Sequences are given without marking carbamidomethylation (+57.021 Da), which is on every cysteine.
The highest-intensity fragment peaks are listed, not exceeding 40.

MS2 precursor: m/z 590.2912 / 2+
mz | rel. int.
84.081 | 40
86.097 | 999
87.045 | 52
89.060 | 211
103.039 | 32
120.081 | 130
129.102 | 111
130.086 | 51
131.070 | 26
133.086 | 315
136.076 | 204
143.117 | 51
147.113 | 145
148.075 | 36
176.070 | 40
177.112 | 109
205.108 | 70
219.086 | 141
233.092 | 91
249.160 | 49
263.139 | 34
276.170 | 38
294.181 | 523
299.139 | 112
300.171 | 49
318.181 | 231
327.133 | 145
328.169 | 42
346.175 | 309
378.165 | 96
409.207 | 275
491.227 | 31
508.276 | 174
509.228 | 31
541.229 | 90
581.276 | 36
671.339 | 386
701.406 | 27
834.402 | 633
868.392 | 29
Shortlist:
1. (fo)-FGLYYVDFK 85%
2. none of these 15%
Mods: formylation on the N-terminus | Elemental formula: C60H78N10O15 | Monoisotopic mass: 1178.5648 Da | Precursor mass error: +2.6 ppm | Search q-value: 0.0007 | Measured neutral mass: 1178.568 Da
Marked peaks: imm. K-NH3 (84.081) | imm. L/I (86.097) | imm. F (120.081) | y1-H2O (129.102) | y1-NH3 (130.086) | imm. Y (136.076) | y1 (147.113) | a1 (148.075) | b1 (176.070) | b2 (233.092) | YV internal (263.139) | y2-H2O (276.170) | y2 (294.181) | YY-CO internal (299.139) | a3 (318.181) | YY internal (327.133) | b3-H2O (328.169) | b3 (346.175) | YVD internal (378.165) | y3 (409.207) | b4-H2O (491.227) | y4 (508.276) | YYVD internal (541.229) | y5 (671.339) | y6 (834.402) | b7-H2O (868.392)

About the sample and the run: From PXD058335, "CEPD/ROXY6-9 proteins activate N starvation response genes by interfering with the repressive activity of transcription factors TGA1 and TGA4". In terms of species, the sample is from Arabidopsis thaliana. Proximity labeling (TurboID) was used to identify proteins near the glutaredoxin-like protein ROXY9/CEPD in Arabidopsis roots, to understand how CEPDs activate nitrogen starvation response genes through TGA1/TGA4 transcription factors. Roots from UBQ10:HA2-TurboID-ROXY9 lines (cepd quadruple mutant background) and a UBQ10:HA2-TurboID control line, grown under full-nutrition or full-to-low nitrogen transfer regimes, were biotin-labeled in 4 independent experiments. Sample details: strain: Col-0; material: root; treatment: biotin 150 µM, 1 h; extract: streptavidin pull-down of biotinylated proteins. Digested with trypsin. The mass spectrometer was Q Exactive HF. Peaks come from MaxQuant's processed lists, in which most multiply charged fragments are given as 1+.